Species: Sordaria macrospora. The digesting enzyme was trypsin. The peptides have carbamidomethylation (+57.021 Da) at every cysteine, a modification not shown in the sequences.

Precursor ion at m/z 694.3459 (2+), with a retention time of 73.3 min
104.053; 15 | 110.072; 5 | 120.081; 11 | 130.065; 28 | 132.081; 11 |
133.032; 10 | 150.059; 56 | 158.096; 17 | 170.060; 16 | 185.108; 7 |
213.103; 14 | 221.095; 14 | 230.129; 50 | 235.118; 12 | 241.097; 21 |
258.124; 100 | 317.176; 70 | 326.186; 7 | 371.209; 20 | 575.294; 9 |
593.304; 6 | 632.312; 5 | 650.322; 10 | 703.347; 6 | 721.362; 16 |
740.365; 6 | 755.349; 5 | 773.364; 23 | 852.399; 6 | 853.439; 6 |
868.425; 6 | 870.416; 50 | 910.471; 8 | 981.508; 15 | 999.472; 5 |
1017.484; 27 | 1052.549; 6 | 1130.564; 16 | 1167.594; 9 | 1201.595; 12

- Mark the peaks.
  150.059 (y1 +M) | 221.095 (y2 +A) | 773.364 (y8) | 870.416 (y9 +P) | 1017.484 (y10 +F) | 1130.564 (y11 +I) | 1201.595 (y12 +A) | 258.124 (b2 +WA) | 371.209 (b3 +I) | 853.439 (b7) | 910.471 (b8 +G) | 1167.594 (b11 +SLG) | 755.349 (y8-H2O) | 852.399 (y9-H2O) | 999.472 (y10-H2O) | 575.294 (b11-H2O^2) | 230.129 (a2) | 235.118 (internal PH) | 593.304 (internal PHTGSL) | 104.053 (immonium M) | 110.072 (immonium H) | 120.081 (immonium F)

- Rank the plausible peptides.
  WAIFPHTGSLGAM [almost certain, 99%]

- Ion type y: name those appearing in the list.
  y1, y2, y8, y9, y10, y11 and y12.